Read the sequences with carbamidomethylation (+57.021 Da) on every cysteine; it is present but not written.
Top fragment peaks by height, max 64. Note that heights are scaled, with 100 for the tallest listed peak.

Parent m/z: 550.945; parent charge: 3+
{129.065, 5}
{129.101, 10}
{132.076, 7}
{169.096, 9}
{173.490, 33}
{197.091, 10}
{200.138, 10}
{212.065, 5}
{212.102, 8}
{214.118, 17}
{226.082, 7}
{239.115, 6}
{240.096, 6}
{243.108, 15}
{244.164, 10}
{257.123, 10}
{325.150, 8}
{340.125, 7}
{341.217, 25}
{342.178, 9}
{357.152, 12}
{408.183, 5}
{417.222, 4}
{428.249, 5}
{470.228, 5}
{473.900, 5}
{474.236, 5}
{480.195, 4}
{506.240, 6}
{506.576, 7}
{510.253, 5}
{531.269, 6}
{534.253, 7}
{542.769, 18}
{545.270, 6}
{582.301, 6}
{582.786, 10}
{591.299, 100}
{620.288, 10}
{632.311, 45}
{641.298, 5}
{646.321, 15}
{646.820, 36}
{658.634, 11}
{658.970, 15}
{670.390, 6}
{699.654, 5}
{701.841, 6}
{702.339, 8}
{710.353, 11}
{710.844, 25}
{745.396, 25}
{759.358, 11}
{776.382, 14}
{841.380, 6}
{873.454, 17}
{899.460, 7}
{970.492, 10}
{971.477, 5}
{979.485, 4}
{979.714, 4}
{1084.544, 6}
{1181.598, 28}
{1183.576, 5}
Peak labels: y2 = 244.16, y3 = 341.22, y4 = 428.25, y6 = 670.39, y8 = 899.46, y9 = 970.49, y10 = 1084.54, y10^2 = 542.77, y11 = 1181.60, y11^2 = 591.30, y14^2 = 776.38, b2 = 214.12, b3 = 342.18, b4 = 470.23, y1-H2O = 129.10, y10-NH3^2 = 534.25, y11-H2O^2 = 582.30, y11-NH3^2 = 582.79, y12-H2O^2 = 646.32, y12-NH3^2 = 646.82, y13-H2O^2 = 710.35, y13-NH3^2 = 710.84, b2-NH3 = 197.09, b3-NH3 = 325.15, precursor-NH3^3 = 545.27, int. PN = 212.10, int. NQ = 243.11, int. QQ = 257.12
Peptide call: VNQQPNANDKNSPPK
Est. probability: 99%
Modified residues: none
Chemical formula: C68H111N23O25
Explained intensity: 56%
Bonds covered: 11 of 14
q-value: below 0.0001
Organism: Mus musculus
Measured neutral mass: 1649.813 Da

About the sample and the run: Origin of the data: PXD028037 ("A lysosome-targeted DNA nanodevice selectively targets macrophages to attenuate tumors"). The sample was taken from Mus musculus. Digested with trypsin. Instrument used: Orbitrap Fusion Lumos. Fragmentation used: HCD.